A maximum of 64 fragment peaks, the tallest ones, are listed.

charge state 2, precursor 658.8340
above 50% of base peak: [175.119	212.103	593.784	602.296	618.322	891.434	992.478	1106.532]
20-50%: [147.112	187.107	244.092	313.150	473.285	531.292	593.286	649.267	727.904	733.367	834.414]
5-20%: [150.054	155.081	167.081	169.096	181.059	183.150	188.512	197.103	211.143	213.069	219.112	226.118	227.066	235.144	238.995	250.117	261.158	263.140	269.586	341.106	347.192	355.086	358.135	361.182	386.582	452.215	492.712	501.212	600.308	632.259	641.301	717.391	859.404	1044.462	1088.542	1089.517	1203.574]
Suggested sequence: IPNTGTMEANLR (prob. 99%)
Chemical formula: C54H93N17O19S; Theoretical neutral mass: 1315.6554 Da; Mass error: -1.5 ppm; Share of listed intensity explained: 55%; Backbone bonds with an ion: 8 of 11; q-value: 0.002; Neutral mass: 1315.653 Da; Termini: one end was not made by the enzyme
Identified fragments:
y1 +R 175.119
y4 +ANL 473.285
y6 +ME 733.367
y7 +T 834.414
y8 +G 891.434
y9 +T 992.478
y10 +N 1106.532
y11 +P 1203.574
y11++ 602.296
b2 +IP 211.143
y10-NH3 1089.517
y11-H2O++ 593.286
y11-NH3++ 593.784
a2 183.150
int(PN) 212.103
int(PNT) 313.150

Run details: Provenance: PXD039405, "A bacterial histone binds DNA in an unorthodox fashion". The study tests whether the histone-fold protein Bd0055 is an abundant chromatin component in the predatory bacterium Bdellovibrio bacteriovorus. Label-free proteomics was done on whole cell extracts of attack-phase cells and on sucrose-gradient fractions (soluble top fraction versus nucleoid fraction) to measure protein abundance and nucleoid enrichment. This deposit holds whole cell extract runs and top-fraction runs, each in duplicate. Recorded for this sample: organism: Bdellovibrio bacteriovorus; material: cells; extract: whole cell extract; method: Q Exactive, HCD, 120 min gradient. The proteins were cleaved with trypsin. Tandem mass spectra were obtained by HCD.